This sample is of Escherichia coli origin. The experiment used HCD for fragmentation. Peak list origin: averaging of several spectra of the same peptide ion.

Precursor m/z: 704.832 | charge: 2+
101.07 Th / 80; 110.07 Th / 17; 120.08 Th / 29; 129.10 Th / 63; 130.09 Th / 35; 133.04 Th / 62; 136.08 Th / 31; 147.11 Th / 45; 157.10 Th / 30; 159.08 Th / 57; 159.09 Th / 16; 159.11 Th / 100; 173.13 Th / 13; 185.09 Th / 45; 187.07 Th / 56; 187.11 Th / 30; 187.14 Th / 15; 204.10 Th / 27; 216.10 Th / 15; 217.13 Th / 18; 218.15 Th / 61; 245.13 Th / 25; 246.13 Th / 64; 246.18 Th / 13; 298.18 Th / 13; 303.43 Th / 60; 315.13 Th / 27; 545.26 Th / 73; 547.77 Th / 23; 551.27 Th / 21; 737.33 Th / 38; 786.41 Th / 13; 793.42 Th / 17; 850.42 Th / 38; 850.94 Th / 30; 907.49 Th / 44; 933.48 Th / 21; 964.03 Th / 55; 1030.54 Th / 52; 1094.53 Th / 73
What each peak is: imm Q 101.07; imm F 120.08; y1-H2O 129.10; y1-NH3 130.09; y1 147.11; a2 159.08; imm W 159.09; b2 187.07; y2 218.15; b3 315.13; y9++ 547.77; y4 551.27; y6 737.33; y7-CH4SO 786.41; y7 850.42; y8-CH4SO 933.48; y9-CH4SO 1030.54; y9 1094.53
Candidate sequences:
- DAQPFIADWM[Oxidation]AK [very likely]
PTMs: oxidation on M10; Cleavages seen: 7 of 11; Residues the ladder does not order: D1-A2, P4-F5, A7-D8, W9-M10